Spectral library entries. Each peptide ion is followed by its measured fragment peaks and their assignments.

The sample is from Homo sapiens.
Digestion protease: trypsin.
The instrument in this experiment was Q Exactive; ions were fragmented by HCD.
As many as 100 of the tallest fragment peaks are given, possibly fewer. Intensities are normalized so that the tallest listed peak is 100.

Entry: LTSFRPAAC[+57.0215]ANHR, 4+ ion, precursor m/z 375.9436
125.108 12
127.086 4
129.102 38
130.086 10
133.043 36 immonium C(cam)
136.076 24
141.102 3 int(PA-CO)
142.123 33
143.082 12 int(AA)
147.113 17
152.107 16
156.077 8
156.592 7 y2^2+
158.092 8 y1-NH3
161.092 29 int(TS-CO)
169.097 4 int(PA)
169.134 16
171.076 7 int(TS-H2O)
175.119 78 y1
183.149 4
187.144 37 a2
189.086 12 int(TS)
196.587 12
197.129 19 b2-H2O
199.071 4
201.123 4
207.113 24 int(SF-CO)
215.139 22 b2
217.081 4
234.145 9
235.108 3 int(SF)
240.134 7 int(PAA)
247.107 6
249.133 4 y4^2+
259.107 8
262.150 10
266.156 7
274.188 12
276.155 3
284.009 8
287.151 18
288.203 8
290.149 16
294.168 7 b5-H2O^2+
295.154 8 y2-NH3
304.177 9 int(FR)
312.178 27 y2
313.026 4
314.674 15
315.670 5
320.634 4 y5-NH3^2+
329.147 13 y5^2+
345.175 4
351.209 8
354.711 7
363.184 7
373.199 9 int(SFR-H2O)
391.207 20 int(SFR)
409.194 10 y3-NH3
417.246 24
423.868 4
426.220 44 y3
427.580 6
429.546 15 y11^3+
433.253 8
433.745 7
442.546 4
442.881 4 b12^3+
448.710 10 y8^2+
451.216 4
463.559 3
471.925 7
472.262 8
480.231 12 y4-NH3
492.257 9 int(TSFR)
497.258 66 y4
518.247 8 y9-NH3^2+
526.760 24 y9^2+
531.304 8
543.306 10
559.297 20
570.285 6
573.298 10
580.308 10
591.785 12 y10-NH3^2+
600.295 73 y10^2+
602.346 11
630.337 28
634.804 7 y11-H2O^2+
635.296 17 y11-NH3^2+
640.263 11 y5-NH3
643.812 100 y11^2+
657.287 35 y5
660.343 6
703.386 10
713.371 4
728.326 9 y6
731.383 13
896.414 18 y8
975.442 4
Match confidence: very high, 99%